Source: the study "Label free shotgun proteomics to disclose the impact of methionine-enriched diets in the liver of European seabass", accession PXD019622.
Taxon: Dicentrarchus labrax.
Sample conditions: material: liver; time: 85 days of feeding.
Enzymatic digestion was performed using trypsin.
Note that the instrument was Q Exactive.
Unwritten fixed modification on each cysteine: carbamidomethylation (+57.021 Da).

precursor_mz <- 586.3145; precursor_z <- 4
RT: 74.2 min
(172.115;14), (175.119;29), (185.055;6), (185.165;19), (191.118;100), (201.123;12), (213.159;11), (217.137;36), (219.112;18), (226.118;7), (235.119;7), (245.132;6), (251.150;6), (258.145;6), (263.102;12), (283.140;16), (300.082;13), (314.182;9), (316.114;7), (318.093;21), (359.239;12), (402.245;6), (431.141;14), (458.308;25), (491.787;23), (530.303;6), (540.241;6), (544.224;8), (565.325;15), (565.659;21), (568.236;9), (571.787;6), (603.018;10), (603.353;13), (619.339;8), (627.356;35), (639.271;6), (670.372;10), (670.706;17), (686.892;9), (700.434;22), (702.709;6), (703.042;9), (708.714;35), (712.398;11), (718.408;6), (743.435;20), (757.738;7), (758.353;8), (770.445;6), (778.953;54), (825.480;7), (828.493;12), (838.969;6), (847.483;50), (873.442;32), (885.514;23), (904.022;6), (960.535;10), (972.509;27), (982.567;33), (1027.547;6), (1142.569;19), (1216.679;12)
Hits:
  AFDSDIHALRPHPGQIEVALR, probability 99%
Theoretical neutral mass: 2341.2291 Da
Explained intensity: 64%
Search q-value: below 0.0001
Taxon: Dicentrarchus labrax
Precursor neutral mass: 2341.229 Da
Fragment ions:
* 175.119 = y1
* 359.239 = y3
* 458.308 = y4
* 700.434 = y6
* 828.493 = y7
* 885.514 = y8
* 982.567 = y9
* 491.787 = y9²⁺
* 1216.679 = y11
* 686.892 = y12²⁺
* 743.435 = y13²⁺
* 778.953 = y14²⁺
* 847.483 = y15²⁺
* 565.325 = y15³⁺
* 904.022 = y16²⁺
* 603.018 = y16³⁺
* 670.372 = y18³⁺
* 708.714 = y19³⁺
* 757.738 = y20³⁺
* 219.112 = b2
* 770.445 = y14-NH3²⁺
* 838.969 = y15-NH3²⁺
* 191.118 = a2
* 235.119 = PH internal
* 251.150 = IH internal
* 263.102 = FD internal
* 283.140 = PGQ internal
* 300.082 = DSD-H2O internal
* 318.093 = DSD internal
* 565.659 = y15³⁺+i
* 603.353 = y16³⁺+i
* 670.706 = y18³⁺+i